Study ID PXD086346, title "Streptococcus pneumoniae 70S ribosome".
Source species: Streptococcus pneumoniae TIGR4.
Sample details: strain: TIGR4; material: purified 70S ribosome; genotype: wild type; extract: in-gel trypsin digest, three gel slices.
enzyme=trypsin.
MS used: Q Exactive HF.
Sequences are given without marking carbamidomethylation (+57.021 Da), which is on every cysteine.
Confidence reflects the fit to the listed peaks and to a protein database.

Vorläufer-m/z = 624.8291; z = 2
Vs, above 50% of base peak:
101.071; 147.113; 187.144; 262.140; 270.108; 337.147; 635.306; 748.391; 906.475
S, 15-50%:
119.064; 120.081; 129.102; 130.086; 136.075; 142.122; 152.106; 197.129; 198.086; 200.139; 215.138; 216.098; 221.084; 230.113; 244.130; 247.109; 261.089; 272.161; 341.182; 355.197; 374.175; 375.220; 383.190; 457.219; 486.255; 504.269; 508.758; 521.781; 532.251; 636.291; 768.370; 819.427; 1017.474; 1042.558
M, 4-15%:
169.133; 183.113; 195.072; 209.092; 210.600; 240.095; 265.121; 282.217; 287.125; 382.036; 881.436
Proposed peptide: LTQSAIMEIDK
Posterior probability: 0.99
PTMs: none
Formula: C53H93N13O19S
Matched intensity: 56%
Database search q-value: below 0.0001
Protein: Ribonuclease R (rnr, A0A0H2UPW1)
Position in protein: 341-351
Protein's organism: Streptococcus pneumoniae
Neutral mass: 1247.644 Da
Peak labels: 101.071 imm(Q); 129.102 y1-H2O; 130.086 y1-NH3; 147.113 y1; 187.144 a2; 197.129 b2-H2O; 198.086 QS-H2O internal; 215.138 b2; 216.098 QS internal; 230.113 TQ internal; 244.130 y2-H2O; 261.089 ME internal; 262.140 y2; 272.161 SAI internal; 374.175 IME internal; 375.220 y3; 486.255 y4-H2O; 504.269 y4; 508.758 y9-H2O++; 635.306 y5; 748.391 y6; 819.427 y7